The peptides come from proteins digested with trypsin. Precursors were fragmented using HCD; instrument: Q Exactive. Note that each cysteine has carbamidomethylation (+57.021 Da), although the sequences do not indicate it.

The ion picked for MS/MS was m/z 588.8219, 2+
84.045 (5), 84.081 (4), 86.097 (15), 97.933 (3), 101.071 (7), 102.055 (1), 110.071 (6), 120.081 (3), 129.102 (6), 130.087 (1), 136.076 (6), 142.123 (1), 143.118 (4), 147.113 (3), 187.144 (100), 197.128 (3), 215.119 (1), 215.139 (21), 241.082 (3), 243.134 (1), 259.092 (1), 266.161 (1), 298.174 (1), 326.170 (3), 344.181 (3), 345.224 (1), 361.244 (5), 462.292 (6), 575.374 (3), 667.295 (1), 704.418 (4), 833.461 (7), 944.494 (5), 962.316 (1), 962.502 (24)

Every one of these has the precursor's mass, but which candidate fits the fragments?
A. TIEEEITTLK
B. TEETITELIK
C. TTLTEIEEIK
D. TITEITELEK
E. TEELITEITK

A. Matched b and y ions: 9 for A, 1 for B, 1 for C, 3 for D and 3 for E.

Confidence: 0.99
Assigned peaks: Imm-E-H2O (84.045) | Imm-K-NH3 (84.081) | Imm-L/I (86.097) | Imm-E (102.055) | y1-H2O (129.102) | y1-NH3 (130.087) | y1 (147.113) | a2 (187.144) | b2-H2O (197.128) | b2 (215.139) | internal-EE-H2O (241.082) | internal-IE (243.134) | internal-EE (259.092) | b3-H2O (326.170) | b3 (344.181) | y3 (361.244) | y4 (462.292) | y5 (575.374) | y6 (704.418) | y7 (833.461) | y8-H2O (944.494) | y8 (962.502)